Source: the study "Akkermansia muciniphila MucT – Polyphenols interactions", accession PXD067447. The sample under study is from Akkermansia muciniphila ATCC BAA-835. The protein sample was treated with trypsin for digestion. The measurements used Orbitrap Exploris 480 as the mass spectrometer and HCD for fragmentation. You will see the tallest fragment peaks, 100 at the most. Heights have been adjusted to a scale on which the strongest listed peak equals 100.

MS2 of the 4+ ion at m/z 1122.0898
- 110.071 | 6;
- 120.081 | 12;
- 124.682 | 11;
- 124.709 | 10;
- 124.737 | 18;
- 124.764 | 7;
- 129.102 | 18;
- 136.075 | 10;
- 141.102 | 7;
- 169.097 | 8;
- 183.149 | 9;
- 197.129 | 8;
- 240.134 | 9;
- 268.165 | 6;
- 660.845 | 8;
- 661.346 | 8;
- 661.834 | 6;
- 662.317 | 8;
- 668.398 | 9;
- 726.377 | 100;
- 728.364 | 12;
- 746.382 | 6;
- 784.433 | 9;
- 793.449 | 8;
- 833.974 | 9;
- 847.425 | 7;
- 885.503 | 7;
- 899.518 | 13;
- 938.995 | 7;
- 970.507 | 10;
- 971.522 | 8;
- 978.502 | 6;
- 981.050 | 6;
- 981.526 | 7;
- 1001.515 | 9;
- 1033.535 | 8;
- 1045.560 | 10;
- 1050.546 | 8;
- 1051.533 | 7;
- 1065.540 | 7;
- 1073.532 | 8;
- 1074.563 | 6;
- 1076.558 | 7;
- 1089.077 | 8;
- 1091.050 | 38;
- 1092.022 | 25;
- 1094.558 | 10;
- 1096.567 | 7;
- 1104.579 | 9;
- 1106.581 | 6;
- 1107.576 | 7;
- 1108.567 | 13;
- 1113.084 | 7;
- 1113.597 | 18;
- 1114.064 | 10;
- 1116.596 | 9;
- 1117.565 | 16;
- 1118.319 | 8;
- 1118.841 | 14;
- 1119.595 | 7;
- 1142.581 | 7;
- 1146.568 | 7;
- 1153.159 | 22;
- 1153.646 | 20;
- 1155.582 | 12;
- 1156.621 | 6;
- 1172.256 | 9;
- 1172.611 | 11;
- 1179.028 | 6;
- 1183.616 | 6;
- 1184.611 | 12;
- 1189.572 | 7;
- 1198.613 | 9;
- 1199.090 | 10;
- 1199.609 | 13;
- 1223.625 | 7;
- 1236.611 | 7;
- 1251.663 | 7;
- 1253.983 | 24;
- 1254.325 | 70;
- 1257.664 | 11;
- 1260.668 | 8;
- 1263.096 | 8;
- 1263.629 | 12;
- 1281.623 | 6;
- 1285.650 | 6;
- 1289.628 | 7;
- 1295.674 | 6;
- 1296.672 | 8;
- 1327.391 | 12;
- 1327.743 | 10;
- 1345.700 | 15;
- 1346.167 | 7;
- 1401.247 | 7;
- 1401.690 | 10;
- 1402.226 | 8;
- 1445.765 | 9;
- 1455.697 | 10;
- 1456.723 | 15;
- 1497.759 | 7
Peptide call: KLEVRTPLIDAVYSVLYESKPPMEALAELMTRDPRPELD
Confidence in the match: fairly high
Chemical formula: C200H326N50O62S2
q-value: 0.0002
Observed mass: 4484.330 Da
Residues whose order the peaks leave open: K1-L8, I9-D10, A11-V12, Y13-S14, V15-L16, P21-D33, P34-D39
Fragment assignments: 726.377 -> y6 | 1254.325 -> b33³⁺ 13C | 1091.050 -> y19²⁺ | 1253.983 -> b33³⁺ | 1153.159 -> b20²⁺ | 899.518 -> b16²⁺ | 1045.560 -> b18²⁺ | 136.075 -> immonium Y | 833.974 -> b15-H2O²⁺ | 1198.613 -> y21²⁺ | 784.433 -> b14-H2O²⁺ | 668.398 -> b12²⁺ | 1089.077 -> b19²⁺ | 793.449 -> b14²⁺ | 1146.568 -> y20-NH3²⁺ | 1189.572 -> y21-H2O²⁺ | 1107.576 -> y29³⁺ | 1183.616 -> y31³⁺ | 981.050 -> b17²⁺